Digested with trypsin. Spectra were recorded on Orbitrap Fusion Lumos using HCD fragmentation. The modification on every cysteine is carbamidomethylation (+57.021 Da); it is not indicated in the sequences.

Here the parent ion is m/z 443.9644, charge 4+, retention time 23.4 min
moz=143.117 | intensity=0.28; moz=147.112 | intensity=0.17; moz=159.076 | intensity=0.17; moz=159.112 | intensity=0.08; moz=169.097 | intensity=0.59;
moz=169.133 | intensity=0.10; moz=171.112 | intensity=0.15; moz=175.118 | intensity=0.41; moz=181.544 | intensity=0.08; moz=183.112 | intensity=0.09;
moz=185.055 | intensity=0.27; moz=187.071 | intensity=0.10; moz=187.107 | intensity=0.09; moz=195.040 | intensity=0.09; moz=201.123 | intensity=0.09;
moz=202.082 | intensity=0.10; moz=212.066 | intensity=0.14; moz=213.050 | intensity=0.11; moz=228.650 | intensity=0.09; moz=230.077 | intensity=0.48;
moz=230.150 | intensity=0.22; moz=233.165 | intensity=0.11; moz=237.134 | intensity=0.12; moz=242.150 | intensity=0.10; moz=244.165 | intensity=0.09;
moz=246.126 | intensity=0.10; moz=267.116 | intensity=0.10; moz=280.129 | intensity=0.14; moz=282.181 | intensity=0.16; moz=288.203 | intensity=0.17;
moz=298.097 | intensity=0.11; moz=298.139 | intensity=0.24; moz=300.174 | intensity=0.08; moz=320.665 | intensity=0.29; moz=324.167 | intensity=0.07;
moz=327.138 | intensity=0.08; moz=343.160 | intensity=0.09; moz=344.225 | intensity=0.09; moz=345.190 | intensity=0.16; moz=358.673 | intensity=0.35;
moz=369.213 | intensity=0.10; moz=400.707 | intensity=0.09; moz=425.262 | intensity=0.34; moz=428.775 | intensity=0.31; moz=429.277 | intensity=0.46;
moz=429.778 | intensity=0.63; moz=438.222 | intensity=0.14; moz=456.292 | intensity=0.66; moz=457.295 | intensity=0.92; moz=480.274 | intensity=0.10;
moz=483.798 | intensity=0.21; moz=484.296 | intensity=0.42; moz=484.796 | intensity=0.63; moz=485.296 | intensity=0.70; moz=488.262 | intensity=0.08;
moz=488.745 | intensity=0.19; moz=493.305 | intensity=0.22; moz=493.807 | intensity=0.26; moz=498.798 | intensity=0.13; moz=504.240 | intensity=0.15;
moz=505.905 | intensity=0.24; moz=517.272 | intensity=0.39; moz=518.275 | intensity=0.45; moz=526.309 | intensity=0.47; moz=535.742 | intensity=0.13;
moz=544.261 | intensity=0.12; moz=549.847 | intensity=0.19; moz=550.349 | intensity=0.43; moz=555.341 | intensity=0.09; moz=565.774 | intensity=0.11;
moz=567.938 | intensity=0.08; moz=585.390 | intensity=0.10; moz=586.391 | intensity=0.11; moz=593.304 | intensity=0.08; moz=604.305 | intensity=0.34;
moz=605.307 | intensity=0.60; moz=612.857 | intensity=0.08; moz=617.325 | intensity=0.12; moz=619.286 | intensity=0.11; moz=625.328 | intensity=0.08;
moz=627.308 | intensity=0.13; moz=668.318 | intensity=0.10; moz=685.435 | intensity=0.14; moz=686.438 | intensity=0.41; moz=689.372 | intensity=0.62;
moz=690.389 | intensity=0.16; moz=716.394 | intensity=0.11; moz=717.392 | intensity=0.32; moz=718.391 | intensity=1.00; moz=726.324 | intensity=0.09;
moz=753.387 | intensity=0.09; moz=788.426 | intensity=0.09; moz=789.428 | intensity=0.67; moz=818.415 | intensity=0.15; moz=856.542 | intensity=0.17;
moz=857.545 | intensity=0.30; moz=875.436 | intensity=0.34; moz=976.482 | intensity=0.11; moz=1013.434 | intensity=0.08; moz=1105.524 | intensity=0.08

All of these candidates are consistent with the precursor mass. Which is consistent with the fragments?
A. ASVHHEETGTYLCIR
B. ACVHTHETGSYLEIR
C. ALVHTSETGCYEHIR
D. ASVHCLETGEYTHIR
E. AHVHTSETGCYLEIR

ASVHCLETGEYTHIR (D).

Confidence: secure
Ion assignments: 689.372 = y5; 526.309 = y4; 175.118 = y1; 875.436 = y7; 425.262 = y3; 505.905 = y12+++; 230.150 = a3; 488.745 = y8++; 288.203 = y2; 159.076 = b2; 345.190 = y5++; 818.415 = y6; 438.222 = y7++; 544.261 = y9-H2O++; 976.482 = y8; 668.318 = b6; 400.707 = y6-H2O++; 567.938 = y14+++; 1105.524 = y9